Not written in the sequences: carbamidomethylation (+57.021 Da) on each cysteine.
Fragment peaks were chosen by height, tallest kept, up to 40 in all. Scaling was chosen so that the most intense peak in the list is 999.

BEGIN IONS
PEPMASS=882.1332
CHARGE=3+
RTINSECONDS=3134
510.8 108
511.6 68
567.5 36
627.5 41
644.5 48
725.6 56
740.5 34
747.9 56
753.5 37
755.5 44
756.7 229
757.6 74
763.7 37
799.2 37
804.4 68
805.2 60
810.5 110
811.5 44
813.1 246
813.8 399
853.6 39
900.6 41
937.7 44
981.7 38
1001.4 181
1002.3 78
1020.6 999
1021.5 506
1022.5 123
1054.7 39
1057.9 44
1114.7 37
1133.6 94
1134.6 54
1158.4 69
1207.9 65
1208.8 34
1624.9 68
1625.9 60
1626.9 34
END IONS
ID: MVVSNLGAKPLCIQIPIGSEDQFK
P(correct): 90%
Elemental formula: C117H194N30O35S2; Matched intensity: 71%; Backbone bonds with an ion: 11 of 23; Protein: Elongation factor G, chloroplastic (CHLRE_02g076250v5, A0A2K3E076); Residues: 228-251; Species: Chlamydomonas reinhardtii; Measured neutral mass: 2643.378 Da
Peak identities: 510.8 (y9²⁺), 567.5 (y10²⁺), 644.5 (b6), 753.5 (y6), 755.5 (b8-NH3), 756.7 (b14²⁺), 810.5 (y7), 811.5 (y7+i), 813.1 (b15²⁺), 900.6 (b9), 1001.4 (y18²⁺), 1020.6 (y9), 1021.5 (y9+i), 1054.7 (b20²⁺), 1057.9 (y19²⁺), 1114.7 (y20²⁺), 1133.6 (y10), 1134.6 (y10+i), 1158.4 (y21²⁺), 1207.9 (y22²⁺), 1624.9 (b15), 1625.9 (b15+i)

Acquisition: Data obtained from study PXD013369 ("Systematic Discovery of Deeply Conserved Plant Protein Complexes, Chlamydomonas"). The sample derives from Chlamydomonas reinhardtii. The peptides come from proteins digested with trypsin. The experiment used CID for fragmentation. Fragments were measured at unit resolution, so match them within 0.5 m/z.